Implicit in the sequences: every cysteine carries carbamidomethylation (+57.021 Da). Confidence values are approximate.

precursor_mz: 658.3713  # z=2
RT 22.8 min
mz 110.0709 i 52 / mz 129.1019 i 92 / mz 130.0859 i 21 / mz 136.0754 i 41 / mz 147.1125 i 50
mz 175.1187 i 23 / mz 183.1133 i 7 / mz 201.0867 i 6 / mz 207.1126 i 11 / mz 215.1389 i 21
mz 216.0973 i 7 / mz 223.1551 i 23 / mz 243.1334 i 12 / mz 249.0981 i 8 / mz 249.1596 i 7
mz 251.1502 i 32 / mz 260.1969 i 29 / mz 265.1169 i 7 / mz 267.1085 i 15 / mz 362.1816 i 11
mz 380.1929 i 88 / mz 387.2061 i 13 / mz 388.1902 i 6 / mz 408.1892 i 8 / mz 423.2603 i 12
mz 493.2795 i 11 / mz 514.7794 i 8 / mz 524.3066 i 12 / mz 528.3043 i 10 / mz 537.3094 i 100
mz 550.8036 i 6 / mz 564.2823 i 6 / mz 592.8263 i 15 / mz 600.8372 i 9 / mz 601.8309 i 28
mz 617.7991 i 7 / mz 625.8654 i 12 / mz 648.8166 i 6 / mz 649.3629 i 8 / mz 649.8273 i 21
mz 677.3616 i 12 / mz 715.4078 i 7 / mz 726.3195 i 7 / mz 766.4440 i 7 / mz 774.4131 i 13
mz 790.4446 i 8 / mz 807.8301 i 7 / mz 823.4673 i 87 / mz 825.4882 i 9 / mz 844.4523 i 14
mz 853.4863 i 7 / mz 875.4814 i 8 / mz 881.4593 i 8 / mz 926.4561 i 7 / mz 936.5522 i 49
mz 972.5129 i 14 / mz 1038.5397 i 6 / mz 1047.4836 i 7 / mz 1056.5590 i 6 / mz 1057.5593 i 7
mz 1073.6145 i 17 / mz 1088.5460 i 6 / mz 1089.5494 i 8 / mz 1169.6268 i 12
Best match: IEHIGNKTYLK (prob. 0.99)
Modified residues: none; Elemental formula: C60H98N16O17; Monoisotopic mass: 1314.7296 Da; Precursor error: -1.2 ppm; Matched intensity: 75%; Bonds covered: 9 of 10; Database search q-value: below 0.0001; Neutral mass: 1314.728 Da; Residues whose order the peaks leave open: N6-K7
Labelled peaks: {"Imm-H": 110.07, "y1-H2O+": 129.10, "y1-NH3+": 130.09, "Imm-Y": 136.08, "y1+": 147.11, "a2+": 215.14, "int HI-CO": 223.16, "b2+": 243.13, "int EH-H2O": 249.10, "int HI": 251.15, "y2+": 260.20, "int TY": 265.12, "int EH": 267.11, "b3-H2O+": 362.18, "b3+": 380.19, "y3+": 423.26, "b4+": 493.28, "y4+": 524.31, "y9-H2O++": 528.30, "y9++": 537.31, "y10-H2O++": 592.83, "y10++": 601.83, "prec-H2O++": 649.36, "y6+": 766.44, "y7+": 823.47, "b8-H2O+": 875.48, "y8+": 936.55, "b9-H2O+": 1038.54, "b9+": 1056.56, "b9+ isotope": 1057.56, "y9+": 1073.61, "b10+": 1169.63}

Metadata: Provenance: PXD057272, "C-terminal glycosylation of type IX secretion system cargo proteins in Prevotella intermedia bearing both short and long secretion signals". The sample was obtained from Prevotella intermedia ATCC 25611 = DSM 20706. Experimental condition: strain: ATCC 25611; medium: brain-heart infusion and tryptic soy broth with hemin, vitamin K and cysteine; time: 24 h growth. Protein cleavage by trypsin. Tandem mass spectra were obtained on Orbitrap Fusion Lumos.